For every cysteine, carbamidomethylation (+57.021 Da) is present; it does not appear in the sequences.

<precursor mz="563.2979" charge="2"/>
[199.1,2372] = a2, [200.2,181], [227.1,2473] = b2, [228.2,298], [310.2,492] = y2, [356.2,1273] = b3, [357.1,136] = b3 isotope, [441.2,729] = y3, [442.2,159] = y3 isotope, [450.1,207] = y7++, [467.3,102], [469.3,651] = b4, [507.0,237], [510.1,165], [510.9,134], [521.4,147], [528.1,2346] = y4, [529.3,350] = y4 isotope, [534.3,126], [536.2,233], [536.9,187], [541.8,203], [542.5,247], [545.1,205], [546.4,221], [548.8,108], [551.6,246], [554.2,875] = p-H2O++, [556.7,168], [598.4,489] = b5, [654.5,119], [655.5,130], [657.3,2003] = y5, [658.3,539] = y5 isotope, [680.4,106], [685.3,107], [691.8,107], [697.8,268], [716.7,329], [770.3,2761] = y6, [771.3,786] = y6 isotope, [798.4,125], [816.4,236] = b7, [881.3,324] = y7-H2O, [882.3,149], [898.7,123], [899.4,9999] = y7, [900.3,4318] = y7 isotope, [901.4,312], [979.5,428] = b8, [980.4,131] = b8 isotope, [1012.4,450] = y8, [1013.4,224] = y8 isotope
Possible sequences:
  LLEIESMYK	0.99
Chemical formula: C51H84N10O16S
Theoretical neutral mass: 1124.5787 Da
Precursor mass error: +2.2 ppm
Share of listed intensity explained: 87%
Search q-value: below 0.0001
Neutral mass: 1124.581 Da
Order not shown by the fragments: none

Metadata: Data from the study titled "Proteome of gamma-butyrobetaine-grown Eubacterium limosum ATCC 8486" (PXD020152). Taxon: Eubacterium limosum. Recorded for this sample: strain: ATCC 8486; genome: CP019962.1; material: cells; treatment: gamma-butyrobetaine as growth substrate; dose: 50 mM; medium: defined anaerobic low salt medium. For digestion, trypsin was used. For these measurements the instrument was Orbitrap Fusion. Low-resolution MS/MS; allow 0.5 m/z on fragment masses.